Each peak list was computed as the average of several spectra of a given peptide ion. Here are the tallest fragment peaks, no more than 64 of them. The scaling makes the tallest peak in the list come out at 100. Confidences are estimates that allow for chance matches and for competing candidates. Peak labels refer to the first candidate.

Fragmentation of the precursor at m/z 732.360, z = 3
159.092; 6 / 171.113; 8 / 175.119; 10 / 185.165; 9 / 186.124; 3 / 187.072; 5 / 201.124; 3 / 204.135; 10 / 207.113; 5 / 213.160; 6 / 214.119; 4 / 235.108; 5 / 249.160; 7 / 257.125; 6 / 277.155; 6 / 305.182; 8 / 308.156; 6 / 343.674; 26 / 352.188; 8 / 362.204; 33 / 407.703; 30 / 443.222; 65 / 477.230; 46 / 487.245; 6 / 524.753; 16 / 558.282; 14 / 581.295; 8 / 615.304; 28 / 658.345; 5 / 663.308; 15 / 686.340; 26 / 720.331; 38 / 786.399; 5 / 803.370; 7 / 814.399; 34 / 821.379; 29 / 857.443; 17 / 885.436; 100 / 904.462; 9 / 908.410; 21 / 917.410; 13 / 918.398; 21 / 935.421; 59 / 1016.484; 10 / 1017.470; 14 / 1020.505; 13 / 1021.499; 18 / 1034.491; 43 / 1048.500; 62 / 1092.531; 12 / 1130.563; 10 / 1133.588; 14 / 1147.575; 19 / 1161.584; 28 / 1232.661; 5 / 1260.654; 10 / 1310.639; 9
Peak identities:
  204.14 y_2 +GK
  305.18 y_3 +T
  362.20 y_4 +G
  477.23 y_5 +N(+0.98)
  663.31 y_6 +W
  720.33 y_7 +G
  821.38 y_8 +T
  935.42 y_9 +N
  1034.49 y_10 +V
  1147.58 y_11 +L
  1310.64 y_12 +Y
  487.25 b_4
  558.28 b_5 +A
  615.30 b_6 +G
  308.16 b_6(2+)
  686.34 b_7 +A
  343.67 b_7(2+)
  814.40 b_8 +Q
  407.70 b_8(2+)
  885.44 b_9 +A
  443.22 b_9(2+)
  1048.50 b_10 +Y
  524.75 b_10(2+)
  1161.58 b_11 +L
  581.30 b_11(2+)
  1260.65 b_12 +V
  186.12 y_2-H2O
  803.37 y_8-H2O
  918.40 y_9-NH3
  1016.48 y_10-H2O
  1017.47 y_10-NH3
  658.35 a_7
  786.40 a_8
  857.44 a_9
  1020.51 a_10
  1133.59 a_11
  1232.66 a_12
  185.17 internal-LV-CO
  207.11 internal-AY-CO
  213.16 internal-LV
  214.12 internal-VN
  235.11 internal-AY
  249.16 internal-YL-CO
  257.13 internal-GAQ
  277.16 internal-YL
  159.09 imm. W
Top hit: RMQAAGAQAYLVNTGWN(+0.98)GTGK [near certain]
PTMs: deamidation on N17 | Monoisotopic mass: 2194.0589 Da | Backbone bonds with an ion: 16 of 20 | From protein: Phosphoenolpyruvate carboxykinase (ATP) (pckA, P22259) | Residues: 428-448 | Stretches of unproven order: R1-A4, G20-K21

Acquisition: Species sampled: Escherichia coli. Method used for fragmentation: HCD.